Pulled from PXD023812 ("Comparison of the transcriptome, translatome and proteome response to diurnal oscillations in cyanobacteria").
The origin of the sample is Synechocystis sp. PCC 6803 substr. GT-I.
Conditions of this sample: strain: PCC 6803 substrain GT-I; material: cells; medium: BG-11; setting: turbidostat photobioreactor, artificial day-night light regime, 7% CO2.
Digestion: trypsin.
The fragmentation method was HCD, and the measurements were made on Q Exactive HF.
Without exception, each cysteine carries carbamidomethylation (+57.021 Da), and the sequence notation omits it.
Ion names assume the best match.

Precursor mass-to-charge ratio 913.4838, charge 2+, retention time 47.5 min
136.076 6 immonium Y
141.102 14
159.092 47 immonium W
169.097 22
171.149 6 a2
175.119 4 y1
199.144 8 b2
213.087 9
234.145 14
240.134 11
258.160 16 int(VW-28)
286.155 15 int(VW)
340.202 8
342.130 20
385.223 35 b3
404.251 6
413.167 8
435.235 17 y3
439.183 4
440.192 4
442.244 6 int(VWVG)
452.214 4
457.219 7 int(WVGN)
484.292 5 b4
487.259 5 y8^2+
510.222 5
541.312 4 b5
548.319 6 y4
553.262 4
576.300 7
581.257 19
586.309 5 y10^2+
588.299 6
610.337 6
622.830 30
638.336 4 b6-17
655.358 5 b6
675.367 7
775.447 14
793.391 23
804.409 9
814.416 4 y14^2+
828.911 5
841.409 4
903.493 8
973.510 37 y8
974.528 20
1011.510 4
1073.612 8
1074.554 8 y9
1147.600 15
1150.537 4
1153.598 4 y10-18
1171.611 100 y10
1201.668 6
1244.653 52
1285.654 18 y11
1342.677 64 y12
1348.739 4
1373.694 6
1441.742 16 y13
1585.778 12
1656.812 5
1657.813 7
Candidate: VVWVGNPTPAQELPYR [99%]
Modifications: none | Molecular formula: C85H128N22O23 | Precursor mass error: +0.4 ppm | Bond coverage: 10 of 15 | From protein: Slr1668 protein (slr1668, P74673) | Residues: 129-144 | Taxon: Synechocystis sp. | Neutral mass: 1824.953 Da | Residues whose order the peaks leave open: P9-E12, P14-Y15
Probably co-isolated: APAPDEPPFVEVGDAVSK [z=2] - b2 169.097, y2 234.145, b3 240.134, y4 404.251, b5 452.214, y6 576.300, b6 581.257, y7 675.367, y8 804.409, y11 1147.600, b11 1150.537, y12 1244.653, y13 1373.694, y15 1585.778, y16 1656.812